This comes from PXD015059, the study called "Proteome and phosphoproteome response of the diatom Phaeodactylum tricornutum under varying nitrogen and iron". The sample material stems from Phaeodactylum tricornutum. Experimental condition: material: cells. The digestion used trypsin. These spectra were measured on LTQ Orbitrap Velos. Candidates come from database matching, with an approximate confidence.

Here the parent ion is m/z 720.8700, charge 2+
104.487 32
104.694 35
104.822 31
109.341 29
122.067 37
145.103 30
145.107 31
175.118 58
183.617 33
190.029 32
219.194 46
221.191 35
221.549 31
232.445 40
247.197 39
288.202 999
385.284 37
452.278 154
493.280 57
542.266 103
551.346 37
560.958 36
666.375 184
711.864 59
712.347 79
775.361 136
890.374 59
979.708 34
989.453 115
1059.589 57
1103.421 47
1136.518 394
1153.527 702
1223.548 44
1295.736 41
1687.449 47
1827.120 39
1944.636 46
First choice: [+304.2054]-FVDNEEDLR [fairly confident, 90%]
Theoretical neutral mass: 1439.7199 Da | Intensity explained: 74% | Bond coverage: 5 of 8 | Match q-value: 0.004 | Protein: Acetyl-coa carboxylase (ACC1, B7G7S4) | Position in protein: 298-306 | Protein's organism: Phaeodactylum tricornutum | Precursor neutral mass: 1439.725 Da | Order not fixed by the main ion series: N4-D7
Assigned peaks: [(175.12, "y1"), (288.20, "y2"), (775.36, "y6"), (890.37, "y7"), (989.45, "y8"), (452.28, "b1"), (551.35, "b2"), (666.38, "b3"), (1153.53, "b7"), (1136.52, "b7-NH3"), (711.86, "prec-H2O++"), (712.35, "prec-NH3++")]